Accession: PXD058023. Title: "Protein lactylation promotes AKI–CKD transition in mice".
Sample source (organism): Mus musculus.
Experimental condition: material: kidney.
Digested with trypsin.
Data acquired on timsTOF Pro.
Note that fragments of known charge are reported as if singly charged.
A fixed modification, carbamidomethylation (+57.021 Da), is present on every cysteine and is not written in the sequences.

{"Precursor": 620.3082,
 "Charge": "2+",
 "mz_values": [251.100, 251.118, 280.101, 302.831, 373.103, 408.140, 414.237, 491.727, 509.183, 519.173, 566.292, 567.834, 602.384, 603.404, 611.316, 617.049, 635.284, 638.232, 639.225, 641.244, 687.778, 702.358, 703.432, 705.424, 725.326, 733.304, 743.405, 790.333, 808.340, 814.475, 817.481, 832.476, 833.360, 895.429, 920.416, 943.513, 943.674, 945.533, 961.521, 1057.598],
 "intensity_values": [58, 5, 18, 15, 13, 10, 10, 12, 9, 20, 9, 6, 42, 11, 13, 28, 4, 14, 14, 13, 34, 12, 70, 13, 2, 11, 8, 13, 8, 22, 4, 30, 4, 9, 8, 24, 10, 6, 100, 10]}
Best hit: DYEETIGKAK(+86.04) - possible, 55%; alternatively DYEETIGK(+86.04)AK - unlikely, 30%
Organism: Mus musculus
Marked peaks for the leading candidate: [(251.10, "a_2"), (408.14, "b_3"), (519.17, "b_4-18"), (602.38, "y_5"), (638.23, "b_5"), (703.43, "y_6"), (733.30, "b_6-18"), (790.33, "b_7-18"), (808.34, "b_7"), (814.48, "y_7-18"), (832.48, "y_7"), (943.51, "y_8-18"), (961.52, "y_8")]